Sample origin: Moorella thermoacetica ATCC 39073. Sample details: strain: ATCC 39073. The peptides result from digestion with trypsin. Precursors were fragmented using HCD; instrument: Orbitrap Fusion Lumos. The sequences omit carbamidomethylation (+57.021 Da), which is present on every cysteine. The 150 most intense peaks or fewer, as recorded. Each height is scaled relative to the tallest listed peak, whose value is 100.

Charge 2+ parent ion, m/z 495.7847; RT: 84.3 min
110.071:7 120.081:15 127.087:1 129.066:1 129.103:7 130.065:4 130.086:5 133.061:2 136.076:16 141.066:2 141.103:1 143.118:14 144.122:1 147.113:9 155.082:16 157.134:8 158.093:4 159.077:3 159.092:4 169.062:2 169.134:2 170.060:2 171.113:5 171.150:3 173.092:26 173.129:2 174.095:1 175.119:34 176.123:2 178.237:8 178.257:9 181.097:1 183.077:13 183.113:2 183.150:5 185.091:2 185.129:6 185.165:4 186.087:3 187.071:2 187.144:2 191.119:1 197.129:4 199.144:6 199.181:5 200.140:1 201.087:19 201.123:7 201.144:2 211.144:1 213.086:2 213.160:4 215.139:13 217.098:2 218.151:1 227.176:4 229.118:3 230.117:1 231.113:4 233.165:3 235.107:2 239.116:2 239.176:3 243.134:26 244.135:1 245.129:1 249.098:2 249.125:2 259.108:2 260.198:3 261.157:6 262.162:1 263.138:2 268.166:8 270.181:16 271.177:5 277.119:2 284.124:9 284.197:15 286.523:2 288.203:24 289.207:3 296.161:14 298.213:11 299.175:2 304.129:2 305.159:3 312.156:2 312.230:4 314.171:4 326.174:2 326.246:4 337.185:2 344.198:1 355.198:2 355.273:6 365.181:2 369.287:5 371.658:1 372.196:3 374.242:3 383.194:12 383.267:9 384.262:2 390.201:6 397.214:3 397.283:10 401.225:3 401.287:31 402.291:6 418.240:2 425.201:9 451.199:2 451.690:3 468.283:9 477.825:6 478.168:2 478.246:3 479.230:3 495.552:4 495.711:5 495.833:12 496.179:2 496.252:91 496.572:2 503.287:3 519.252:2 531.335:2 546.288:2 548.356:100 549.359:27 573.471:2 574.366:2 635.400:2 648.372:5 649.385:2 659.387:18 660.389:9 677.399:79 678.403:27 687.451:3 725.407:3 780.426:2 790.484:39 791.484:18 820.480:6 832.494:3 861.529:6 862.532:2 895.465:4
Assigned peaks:
175.119 y1
288.203 y2
401.287 y3
548.356 y4
677.399 y5
790.484 y6
201.087 b2
314.171 b3
158.093 y1-NH3
271.177 y2-NH3
384.262 y3-NH3
531.335 y4-NH3
659.387 y5-H2O
183.077 b2-H2O
296.161 b3-H2O
425.201 b4-H2O
173.092 a2
157.134 internal AL-CO
185.129 internal AL
199.181 internal LL-CO
215.139 internal LE-CO
227.176 internal LL
243.134 internal LE
249.125 internal EF-CO
259.108 internal EF-H2O
277.119 internal EF
374.242 internal FLL
390.201 internal LEF
503.287 internal LEFL
120.081 imm F
174.095 a2 M+1
176.123 y1 M+1
244.135 internal LE M+1
289.207 y2 M+1
402.291 y3 M+1
549.359 y4 M+1
660.389 y5-H2O M+1
678.403 y5 M+1
791.484 y6 M+1
Top candidate: EALEFLLR
Confidence: 99%
Explained intensity: 53%